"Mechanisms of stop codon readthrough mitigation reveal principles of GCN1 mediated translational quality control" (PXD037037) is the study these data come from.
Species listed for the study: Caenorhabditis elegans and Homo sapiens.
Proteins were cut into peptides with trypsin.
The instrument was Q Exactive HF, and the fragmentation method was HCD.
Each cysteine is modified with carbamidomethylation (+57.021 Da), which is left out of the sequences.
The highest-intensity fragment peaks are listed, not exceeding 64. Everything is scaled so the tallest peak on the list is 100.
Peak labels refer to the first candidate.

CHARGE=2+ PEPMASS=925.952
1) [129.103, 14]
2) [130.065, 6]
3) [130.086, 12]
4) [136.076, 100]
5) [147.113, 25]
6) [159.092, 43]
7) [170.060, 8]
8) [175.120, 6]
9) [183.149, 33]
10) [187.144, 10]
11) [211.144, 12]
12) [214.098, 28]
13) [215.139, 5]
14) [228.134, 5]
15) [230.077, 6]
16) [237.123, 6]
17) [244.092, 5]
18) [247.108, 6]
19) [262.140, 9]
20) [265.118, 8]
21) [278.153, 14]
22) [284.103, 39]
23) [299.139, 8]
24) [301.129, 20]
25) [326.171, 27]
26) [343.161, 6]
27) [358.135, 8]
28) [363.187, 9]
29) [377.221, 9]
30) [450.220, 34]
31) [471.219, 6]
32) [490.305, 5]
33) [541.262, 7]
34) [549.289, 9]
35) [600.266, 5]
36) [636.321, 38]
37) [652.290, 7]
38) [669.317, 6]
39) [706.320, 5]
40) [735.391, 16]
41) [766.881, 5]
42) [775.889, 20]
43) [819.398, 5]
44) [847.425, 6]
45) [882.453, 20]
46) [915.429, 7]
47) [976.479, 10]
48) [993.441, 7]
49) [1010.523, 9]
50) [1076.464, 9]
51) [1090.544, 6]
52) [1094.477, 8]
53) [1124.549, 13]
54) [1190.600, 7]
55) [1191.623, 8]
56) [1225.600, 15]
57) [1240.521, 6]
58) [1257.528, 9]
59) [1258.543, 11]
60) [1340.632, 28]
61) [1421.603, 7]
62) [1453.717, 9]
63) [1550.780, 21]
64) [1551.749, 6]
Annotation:
147.113: y1 +K
262.140: y2 +D
363.187: y3 +T
450.220: y4 +S
549.289: y5 +V
636.321: y6 +S
735.391: y7 +V
882.453: y8 +F
1010.523: y9 +Q
1124.549: y10 +N
1225.600: y11 +T
1340.632: y12 +D
1453.717: y13 +L
1550.780: y14 +P
775.889: y14 2+
301.129: b2 +WN
129.103: y1-H2O
130.086: y1-NH3
766.881: y14-H2O 2+
284.103: b2-NH3
183.149: int(PL-CO)
211.144: int(PL)
326.171: int(PLD)
541.262: int(PLDTN)
669.317: int(PLDTNQ)
159.092: imm W
Peptide: WNPLDTNQFVSVSTDK
Probability: 99%
Lower-ranked matches: nothing close
Modifications: none; Chemical formula: C82H123N21O28; Matched intensity: 56%; Bonds covered: 14 of 15; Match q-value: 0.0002; Neutral mass: 1849.889 Da